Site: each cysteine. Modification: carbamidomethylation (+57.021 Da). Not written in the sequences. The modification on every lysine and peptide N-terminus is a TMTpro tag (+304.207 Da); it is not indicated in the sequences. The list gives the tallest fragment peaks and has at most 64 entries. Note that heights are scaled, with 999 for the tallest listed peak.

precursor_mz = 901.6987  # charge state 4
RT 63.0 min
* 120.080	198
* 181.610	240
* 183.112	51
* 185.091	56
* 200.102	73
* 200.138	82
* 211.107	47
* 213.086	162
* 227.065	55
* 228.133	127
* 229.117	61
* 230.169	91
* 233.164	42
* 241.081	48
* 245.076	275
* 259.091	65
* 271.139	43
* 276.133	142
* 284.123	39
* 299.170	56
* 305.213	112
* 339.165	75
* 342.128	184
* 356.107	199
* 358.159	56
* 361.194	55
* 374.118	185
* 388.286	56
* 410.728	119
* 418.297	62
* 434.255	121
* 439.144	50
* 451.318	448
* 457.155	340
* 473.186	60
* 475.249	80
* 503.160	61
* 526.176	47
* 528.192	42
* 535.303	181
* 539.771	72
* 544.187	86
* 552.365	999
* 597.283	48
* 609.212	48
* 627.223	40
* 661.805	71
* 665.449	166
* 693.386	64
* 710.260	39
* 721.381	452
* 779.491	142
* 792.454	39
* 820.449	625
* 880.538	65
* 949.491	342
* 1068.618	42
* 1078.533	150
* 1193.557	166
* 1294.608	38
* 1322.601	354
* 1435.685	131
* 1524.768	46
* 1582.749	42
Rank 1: ETWVEEDELFQVQAAPDEDSTTNITK (confidence 99%)
Modified residues: only the fixed ones
Calculated monoisotopic mass: 3602.7761 Da
Source protein: Telomeric repeat-binding factor 2 (TERF2, Q15554)
Position in protein: 463-488
Order taken from the database: Q11-A15, P16-D19, S20-T21
Labelled peaks: [(552.365, "y2"), (820.449, "b4"), (721.381, "b3"), (451.318, "y1"), (1322.601, "b8"), (949.491, "b5"), (457.155, "PDED internal"), (245.076, "ED internal"), (356.107, "EED-H2O internal"), (120.080, "F immonium"), (374.118, "EED internal"), (342.128, "PDE internal"), (535.303, "b2"), (665.449, "y3"), (1193.557, "b7"), (213.086, "PD internal"), (1078.533, "b6"), (779.491, "y4"), (276.133, "FQ internal"), (1435.685, "b9"), (228.133, "QV internal"), (434.255, "b1"), (305.213, "whole tag"), (544.187, "PDEDS internal"), (200.138, "QV-CO internal"), (200.102, "QA internal"), (880.538, "y5"), (259.091, "EE internal"), (693.386, "a3"), (503.160, "EEDE internal"), (229.117, "VE internal"), (473.186, "VEED internal"), (358.159, "VEE internal"), (299.170, "VQA internal"), (185.091, "PD-CO internal"), (227.065, "ED-H2O internal"), (241.081, "EE-H2O internal"), (211.107, "VE-H2O internal"), (1524.768, "y11"), (271.139, "QAA internal"), (1068.618, "y7"), (1582.749, "b10"), (284.123, "APD internal"), (792.454, "a4"), (1294.608, "a8")]

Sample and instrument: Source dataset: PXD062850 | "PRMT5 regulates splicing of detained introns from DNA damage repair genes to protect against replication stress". Sample species: Homo sapiens. Experimental condition: material: Merkel cell carcinoma cells. Proteolysis was carried out with trypsin. Acquisition details: instrument Orbitrap Eclipse, fragmentation HCD.